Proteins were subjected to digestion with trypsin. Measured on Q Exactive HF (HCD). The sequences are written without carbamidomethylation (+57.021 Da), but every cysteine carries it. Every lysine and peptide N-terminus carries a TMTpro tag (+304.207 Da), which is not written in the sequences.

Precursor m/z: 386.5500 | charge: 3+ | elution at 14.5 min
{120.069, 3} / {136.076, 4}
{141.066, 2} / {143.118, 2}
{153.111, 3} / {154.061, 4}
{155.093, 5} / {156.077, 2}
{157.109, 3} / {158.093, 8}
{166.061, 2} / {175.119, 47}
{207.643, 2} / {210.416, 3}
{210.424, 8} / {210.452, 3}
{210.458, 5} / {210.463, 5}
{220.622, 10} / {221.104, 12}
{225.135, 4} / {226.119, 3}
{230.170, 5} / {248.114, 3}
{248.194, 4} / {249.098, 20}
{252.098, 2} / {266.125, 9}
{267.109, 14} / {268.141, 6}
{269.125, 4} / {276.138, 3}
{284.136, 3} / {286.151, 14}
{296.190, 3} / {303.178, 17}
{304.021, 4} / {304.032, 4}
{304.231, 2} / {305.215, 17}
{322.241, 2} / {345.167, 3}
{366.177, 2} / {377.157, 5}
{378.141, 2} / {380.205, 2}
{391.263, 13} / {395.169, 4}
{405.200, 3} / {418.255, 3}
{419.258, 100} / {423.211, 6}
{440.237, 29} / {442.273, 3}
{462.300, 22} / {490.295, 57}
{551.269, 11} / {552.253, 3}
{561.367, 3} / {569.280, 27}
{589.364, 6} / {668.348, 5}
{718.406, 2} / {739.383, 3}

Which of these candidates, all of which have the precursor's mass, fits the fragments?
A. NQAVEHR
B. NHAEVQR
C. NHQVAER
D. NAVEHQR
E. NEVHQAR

Answer: D
b and y ion matches: 3 for A, 4 for B, 3 for C, 11 for D and 3 for E.

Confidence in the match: 99%
Fragment assignments:
mz,ion
157.109,y1-H2O
158.093,y1-NH3
175.119,y1
220.622,y3++
249.098,EH-H2O internal
266.125,HQ internal
267.109,EH internal
276.138,y4-H2O++
286.151,y2-NH3
303.178,y2
305.215,whole tag
366.177,VEH internal
377.157,EHQ-H2O internal
391.263,a1
395.169,EHQ internal
419.258,b1
423.211,y3-NH3
440.237,y3
462.300,a2
490.295,b2
551.269,y4-H2O
552.253,y4-NH3
561.367,a3
569.280,y4
589.364,b3
668.348,y5
718.406,b4
739.383,y6